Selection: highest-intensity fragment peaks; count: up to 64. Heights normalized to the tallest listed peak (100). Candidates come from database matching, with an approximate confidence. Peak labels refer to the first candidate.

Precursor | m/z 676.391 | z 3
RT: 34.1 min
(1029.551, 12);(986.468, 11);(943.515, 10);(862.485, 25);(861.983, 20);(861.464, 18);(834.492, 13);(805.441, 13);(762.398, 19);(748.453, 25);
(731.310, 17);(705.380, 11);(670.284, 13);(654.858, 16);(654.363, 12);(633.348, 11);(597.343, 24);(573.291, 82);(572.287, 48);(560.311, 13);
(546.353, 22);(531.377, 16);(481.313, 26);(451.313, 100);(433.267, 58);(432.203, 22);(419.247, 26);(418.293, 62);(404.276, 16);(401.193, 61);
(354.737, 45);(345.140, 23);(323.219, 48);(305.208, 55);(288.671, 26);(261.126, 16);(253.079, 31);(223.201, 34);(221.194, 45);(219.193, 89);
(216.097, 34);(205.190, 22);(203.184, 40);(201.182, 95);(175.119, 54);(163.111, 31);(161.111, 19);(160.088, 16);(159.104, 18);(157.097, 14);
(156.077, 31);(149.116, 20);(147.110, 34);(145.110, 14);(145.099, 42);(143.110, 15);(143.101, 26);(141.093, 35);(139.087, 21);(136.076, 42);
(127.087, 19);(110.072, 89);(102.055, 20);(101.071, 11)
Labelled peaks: y1 +K[iTRAQ8plex] at 451.313; y3^2+ +TR at 354.737; y7^2+ at 597.343; y8^2+ +N[Deamidated] at 654.858; y9^2+ +T at 705.380; y11^2+ +SL at 805.441; b1 +[iTRAQ8plex]-L at 418.293; b5 at 834.492; immonium Q at 101.071; immonium E at 102.055
Top candidate: [iTRAQ8plex]-LSLTN[Deamidated]QLEDTRK[iTRAQ8plex] (65%) or something else (35%)
Neutral mass: 2026.151 Da

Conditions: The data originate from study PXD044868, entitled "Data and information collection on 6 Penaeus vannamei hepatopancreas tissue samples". organism=Penaeus vannamei. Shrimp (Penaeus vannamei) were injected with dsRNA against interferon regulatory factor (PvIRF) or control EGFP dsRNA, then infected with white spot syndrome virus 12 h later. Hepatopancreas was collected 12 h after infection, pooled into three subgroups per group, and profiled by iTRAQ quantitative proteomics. Sample details: material: hepatopancreas; treatment: white spot syndrome virus infection; time: 12 h post infection. The digestion used trypsin. The instrument in this experiment was Q Exactive HF.